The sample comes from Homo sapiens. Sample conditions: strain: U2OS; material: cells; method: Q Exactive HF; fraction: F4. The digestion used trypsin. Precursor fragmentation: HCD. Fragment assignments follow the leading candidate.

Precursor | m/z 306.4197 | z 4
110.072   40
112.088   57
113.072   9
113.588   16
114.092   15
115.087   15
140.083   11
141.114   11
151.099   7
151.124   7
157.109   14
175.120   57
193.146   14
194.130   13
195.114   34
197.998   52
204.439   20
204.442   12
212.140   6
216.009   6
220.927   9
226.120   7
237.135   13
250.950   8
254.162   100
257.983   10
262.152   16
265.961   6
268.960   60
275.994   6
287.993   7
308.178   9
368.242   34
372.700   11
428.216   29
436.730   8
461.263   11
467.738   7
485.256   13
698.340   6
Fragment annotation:
mz,ion
110.072,imm. H
112.088,imm. R-NH3
157.109,y1-H2O
175.120,y1
237.135,b2-NH3
254.162,b2
308.178,y4^2+
372.700,y5^2+
428.216,y6-NH3^2+
436.730,y6^2+
461.263,b4-H2O
485.256,y7^2+
Candidate sequences:
* RPPQEHFRR (0.90)
Monoisotopic mass: 1221.6479 Da | From protein: RNA-binding protein 12B (RBM12B, Q8IXT5) | Species: Homo sapiens | Measured neutral mass: 1221.650 Da | Order not fixed by the main ion series: R1-P2, H6-R8